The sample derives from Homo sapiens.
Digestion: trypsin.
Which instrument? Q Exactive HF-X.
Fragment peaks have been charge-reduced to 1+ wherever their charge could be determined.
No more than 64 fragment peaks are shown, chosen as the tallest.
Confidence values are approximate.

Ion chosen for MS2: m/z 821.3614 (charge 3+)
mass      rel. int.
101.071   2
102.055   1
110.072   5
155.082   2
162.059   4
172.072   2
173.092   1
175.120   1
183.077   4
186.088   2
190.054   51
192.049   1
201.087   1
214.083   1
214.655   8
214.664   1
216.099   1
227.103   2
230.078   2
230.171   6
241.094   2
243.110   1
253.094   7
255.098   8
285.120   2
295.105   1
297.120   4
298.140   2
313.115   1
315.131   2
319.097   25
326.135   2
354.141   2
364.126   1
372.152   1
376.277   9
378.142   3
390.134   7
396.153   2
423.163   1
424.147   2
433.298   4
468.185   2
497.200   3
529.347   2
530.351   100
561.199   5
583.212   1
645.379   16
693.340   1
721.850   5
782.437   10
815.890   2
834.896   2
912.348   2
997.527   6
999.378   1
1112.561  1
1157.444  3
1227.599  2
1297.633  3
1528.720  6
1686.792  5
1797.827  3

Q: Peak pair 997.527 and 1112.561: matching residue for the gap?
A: The gap amounts to 115.034; the matching residue is aspartate (D) at residue mass 115.027.

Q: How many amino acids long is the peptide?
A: 22 amino acid residues.

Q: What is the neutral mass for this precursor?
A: 2461.062 Da, from (m/z − 1.00728) × 3.

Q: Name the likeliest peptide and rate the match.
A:
- [Acetyl]-M[Oxidation]EANGSQGTSGSANDSQHDPGK[TMT6plex] (0.99)

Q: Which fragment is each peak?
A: imm. Q at 101.071, imm. E at 102.055, imm. H at 110.072, internal PG at 155.082, a(1) at 162.059, internal NG at 172.072, internal EA-CO at 173.092, internal EA-H2O at 183.077, internal AN at 186.088, b(1) at 190.054, internal EA at 201.087, internal SQ at 216.099, internal ND at 230.078, tag ion at 230.171, internal ANG at 243.110, internal HD at 253.094, b(2)-CH4SO at 255.098, internal EAN-H2O at 297.120, internal EAN at 315.131, b(2) at 319.097, b(3)-CH4SO at 326.135, internal EANG at 372.152, y(1) at 376.277, b(3) at 390.134, y(2) at 433.298, internal DSQH at 468.185, b(5)-CH4SO at 497.200, y(3) at 530.351, b(5) at 561.199, y(4) at 645.379, y(5) at 782.437, y(15)-H2O^2 at 834.896, y(7) at 997.527, y(8) at 1112.561, y(10) at 1297.633, y(13) at 1528.720, y(15) at 1686.792, y(16)-NH3 at 1797.827

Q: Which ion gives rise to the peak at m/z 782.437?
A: m/z: 782.437 | Ion: y(5) | Description: the last 5 residues (HDPGK), charge 1+

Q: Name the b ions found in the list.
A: b1, b2, b3 and b5.

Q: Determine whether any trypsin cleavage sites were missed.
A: There are none.

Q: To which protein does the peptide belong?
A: RNA-binding protein Musashi homolog 2 (MSI2, Q96DH6), residues 1 to 22.